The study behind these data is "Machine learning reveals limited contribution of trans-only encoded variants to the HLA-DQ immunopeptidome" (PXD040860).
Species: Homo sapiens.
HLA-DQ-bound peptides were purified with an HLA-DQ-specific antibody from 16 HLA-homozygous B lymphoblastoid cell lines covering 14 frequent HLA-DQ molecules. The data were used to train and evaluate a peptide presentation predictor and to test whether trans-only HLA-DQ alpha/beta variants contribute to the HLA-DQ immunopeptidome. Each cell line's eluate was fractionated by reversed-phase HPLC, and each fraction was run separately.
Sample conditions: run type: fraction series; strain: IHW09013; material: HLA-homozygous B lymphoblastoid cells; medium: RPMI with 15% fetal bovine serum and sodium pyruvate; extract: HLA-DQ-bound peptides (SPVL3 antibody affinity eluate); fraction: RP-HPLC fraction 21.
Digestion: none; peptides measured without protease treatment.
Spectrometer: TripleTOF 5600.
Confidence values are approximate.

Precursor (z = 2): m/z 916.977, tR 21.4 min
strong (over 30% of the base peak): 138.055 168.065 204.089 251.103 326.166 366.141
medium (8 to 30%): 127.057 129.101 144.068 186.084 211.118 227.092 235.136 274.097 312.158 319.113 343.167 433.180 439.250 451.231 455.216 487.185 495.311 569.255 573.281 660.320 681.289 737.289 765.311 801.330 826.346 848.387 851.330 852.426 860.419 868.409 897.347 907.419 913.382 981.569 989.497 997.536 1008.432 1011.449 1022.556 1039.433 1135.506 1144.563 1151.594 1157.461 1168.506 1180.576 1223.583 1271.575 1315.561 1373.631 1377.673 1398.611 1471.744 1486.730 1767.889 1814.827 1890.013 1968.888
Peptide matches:
- IPLDENEGIYVQDVKT, 90%
Mods: none | Theoretical neutral mass: 1831.9204 Da | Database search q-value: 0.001 | Taxon: Homo sapiens | Precursor neutral mass: 1831.939 Da
What each peak is: 852.426 [y7], 1022.556 [y9 +GI], 1151.594 [y10 +E], 860.419 [y15^2], 439.250 [b4], 868.409 [b8], 1144.563 [b10 +IY], 1486.730 [b13 +VQD], 573.281 [y5-NH3], 1377.673 [y12-NH3]